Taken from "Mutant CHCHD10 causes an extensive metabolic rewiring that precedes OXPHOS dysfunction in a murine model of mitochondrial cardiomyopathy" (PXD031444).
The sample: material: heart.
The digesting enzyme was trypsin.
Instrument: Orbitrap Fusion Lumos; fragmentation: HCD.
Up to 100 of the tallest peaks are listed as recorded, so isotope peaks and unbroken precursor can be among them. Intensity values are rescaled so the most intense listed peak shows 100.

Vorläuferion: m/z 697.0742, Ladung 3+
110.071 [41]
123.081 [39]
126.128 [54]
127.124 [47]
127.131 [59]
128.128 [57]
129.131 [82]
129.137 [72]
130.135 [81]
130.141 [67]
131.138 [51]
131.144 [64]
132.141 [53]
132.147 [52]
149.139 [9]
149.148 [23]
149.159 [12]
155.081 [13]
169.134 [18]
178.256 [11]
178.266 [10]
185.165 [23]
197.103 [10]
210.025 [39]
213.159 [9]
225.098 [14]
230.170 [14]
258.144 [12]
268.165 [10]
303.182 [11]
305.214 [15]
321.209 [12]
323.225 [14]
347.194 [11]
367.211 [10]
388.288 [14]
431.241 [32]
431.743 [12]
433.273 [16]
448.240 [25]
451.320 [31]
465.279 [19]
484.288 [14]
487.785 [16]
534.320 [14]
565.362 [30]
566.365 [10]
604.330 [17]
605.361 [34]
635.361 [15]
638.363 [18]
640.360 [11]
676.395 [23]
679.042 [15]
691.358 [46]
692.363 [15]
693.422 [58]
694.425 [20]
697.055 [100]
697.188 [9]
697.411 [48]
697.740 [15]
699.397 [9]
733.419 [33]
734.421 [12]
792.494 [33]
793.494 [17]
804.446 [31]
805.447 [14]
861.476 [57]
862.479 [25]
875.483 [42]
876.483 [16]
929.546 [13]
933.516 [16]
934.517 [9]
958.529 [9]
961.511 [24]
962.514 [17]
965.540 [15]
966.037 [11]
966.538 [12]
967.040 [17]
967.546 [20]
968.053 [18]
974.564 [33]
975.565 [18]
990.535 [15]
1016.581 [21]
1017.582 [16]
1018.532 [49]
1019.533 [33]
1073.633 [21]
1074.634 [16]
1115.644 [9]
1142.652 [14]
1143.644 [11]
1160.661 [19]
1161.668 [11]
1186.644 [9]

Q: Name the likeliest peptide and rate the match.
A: (tmtpro)-QTAQQIVSHVQNK(tmtpro)
Confidence: very high

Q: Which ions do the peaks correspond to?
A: {"110.07": "imm H", "126.13": "reporter ion", "127.12": "reporter ion", "127.13": "reporter ion", "128.13": "reporter ion", "129.13": "reporter ion", "129.14": "reporter ion", "130.14": "reporter ion", "130.14": "reporter ion", "131.14": "reporter ion", "131.14": "reporter ion", "132.14": "reporter ion", "132.15": "reporter ion", "305.21": "intact tag", "433.27": "b1", "451.32": "y1", "465.28": "y5++", "534.32": "b2", "565.36": "y2", "566.37": "y2 13C", "605.36": "b3", "640.36": "b9-H2O++", "676.40": "y3-NH3", "693.42": "y3", "694.43": "y3 13C", "733.42": "b4", "734.42": "b4 13C", "792.49": "y4", "793.49": "y4 13C", "861.48": "b5", "862.48": "b5 13C", "929.55": "y5", "974.56": "b6", "975.57": "b6 13C", "1016.58": "y6", "1017.58": "y6 13C", "1073.63": "b7", "1074.63": "b7 13C", "1115.64": "y7", "1142.65": "b8-H2O", "1160.66": "b8", "1161.67": "b8 13C"}